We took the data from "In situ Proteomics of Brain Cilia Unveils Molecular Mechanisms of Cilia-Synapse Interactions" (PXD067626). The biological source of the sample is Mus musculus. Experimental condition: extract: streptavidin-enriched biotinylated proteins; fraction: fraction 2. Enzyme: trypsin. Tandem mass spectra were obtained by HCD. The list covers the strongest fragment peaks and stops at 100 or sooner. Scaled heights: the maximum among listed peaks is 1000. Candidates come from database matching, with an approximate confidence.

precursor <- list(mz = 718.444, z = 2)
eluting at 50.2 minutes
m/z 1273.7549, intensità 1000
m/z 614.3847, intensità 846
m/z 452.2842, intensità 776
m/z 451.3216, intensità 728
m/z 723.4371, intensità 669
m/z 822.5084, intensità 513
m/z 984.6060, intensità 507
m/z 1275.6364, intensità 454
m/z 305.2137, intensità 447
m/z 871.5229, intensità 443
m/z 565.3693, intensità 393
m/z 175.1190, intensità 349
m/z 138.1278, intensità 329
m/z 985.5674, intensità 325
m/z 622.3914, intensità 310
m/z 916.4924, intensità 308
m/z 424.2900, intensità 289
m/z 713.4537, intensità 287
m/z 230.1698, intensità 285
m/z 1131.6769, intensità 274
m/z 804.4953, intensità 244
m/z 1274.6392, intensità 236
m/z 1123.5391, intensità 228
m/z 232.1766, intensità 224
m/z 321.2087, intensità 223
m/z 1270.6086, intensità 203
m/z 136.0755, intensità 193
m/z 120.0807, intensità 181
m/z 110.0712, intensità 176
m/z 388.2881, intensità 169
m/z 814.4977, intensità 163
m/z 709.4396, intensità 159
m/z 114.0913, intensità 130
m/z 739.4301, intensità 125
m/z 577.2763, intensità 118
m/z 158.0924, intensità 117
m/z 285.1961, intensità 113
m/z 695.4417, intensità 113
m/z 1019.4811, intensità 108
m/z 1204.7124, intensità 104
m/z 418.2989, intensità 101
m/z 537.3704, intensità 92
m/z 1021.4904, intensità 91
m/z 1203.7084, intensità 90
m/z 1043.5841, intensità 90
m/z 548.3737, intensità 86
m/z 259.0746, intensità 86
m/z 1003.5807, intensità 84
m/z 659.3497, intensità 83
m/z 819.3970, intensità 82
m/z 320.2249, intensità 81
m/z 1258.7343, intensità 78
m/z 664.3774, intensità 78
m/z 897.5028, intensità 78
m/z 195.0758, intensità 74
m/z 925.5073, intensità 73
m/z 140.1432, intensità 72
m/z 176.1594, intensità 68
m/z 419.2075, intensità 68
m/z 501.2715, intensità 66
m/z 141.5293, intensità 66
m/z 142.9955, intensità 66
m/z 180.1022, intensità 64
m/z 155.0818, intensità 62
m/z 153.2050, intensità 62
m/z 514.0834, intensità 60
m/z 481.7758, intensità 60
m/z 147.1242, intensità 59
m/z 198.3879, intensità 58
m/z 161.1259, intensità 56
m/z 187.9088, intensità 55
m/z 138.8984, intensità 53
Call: [TMTpro]-FLGTVYK[TMTpro]
Estimated confidence: very strong
Calculated monoisotopic mass: 1434.8732 Da
Share of listed intensity explained: 51%
Protein match: Propionyl-CoA carboxylase alpha chain, mitochondrial (Pcca, Q91ZA3)
Location: 625-631
Residues the ladder does not order: none
Identified fragments: 120.0807 = immonium F, 136.0755 = immonium Y, 305.2137 = whole tag, 424.2900 = a1, 451.3216 = y1, 452.2842 = b1, 537.3704 = a2, 565.3693 = b2, 614.3847 = y2, 622.3914 = b3, 695.4417 = y3-H2O, 709.4396 = prec-H2O^2, 713.4537 = y3, 723.4371 = b4, 804.4953 = b5-H2O, 814.4977 = y4, 822.5084 = b5, 871.5229 = y5, 984.6060 = y6, 985.5674 = b6